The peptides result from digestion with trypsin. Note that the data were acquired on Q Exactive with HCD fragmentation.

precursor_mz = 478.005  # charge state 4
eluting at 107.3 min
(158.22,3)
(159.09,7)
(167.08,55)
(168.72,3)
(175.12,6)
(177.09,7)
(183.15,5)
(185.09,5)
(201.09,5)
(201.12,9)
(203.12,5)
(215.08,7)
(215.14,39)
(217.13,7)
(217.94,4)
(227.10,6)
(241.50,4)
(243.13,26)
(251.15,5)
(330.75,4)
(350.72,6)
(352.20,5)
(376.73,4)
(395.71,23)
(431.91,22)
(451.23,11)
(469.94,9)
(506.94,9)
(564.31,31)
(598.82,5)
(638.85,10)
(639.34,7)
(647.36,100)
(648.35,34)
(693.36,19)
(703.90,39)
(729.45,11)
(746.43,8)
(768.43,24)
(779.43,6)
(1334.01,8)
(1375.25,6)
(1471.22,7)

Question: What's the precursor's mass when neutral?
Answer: 1907.991 Da = 4 × (m/z − 1.00728).

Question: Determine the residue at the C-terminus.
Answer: Arginine, symbol R.

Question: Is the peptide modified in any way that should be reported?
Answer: No.

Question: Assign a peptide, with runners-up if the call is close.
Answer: EMIELPLRHPELFER (confidence 0.99)

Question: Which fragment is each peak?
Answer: y1 = 175.12 | int(IE-CO) = 215.14 | int(PE) = 227.10 | int(IE) = 243.13 | y6^2 = 395.71 | y10^3 = 431.91 | y3 = 451.23 | y4 = 564.31 | y9^2 = 598.82 | y10-NH3^2 = 638.85 | y10^2 = 647.36 | y5 = 693.36 | y11^2 = 703.90 | y12^2 = 768.43

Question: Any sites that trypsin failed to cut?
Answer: The chain stayed uncut after R8, which makes 1.

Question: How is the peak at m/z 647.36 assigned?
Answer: The m/z 647.36 peak is y10^2, meaning the last 10 residues (PLRHPELFER), charge 2+.

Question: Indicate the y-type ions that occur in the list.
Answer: y1, y3, y4, y5, y6, y9, y10, y11 and y12.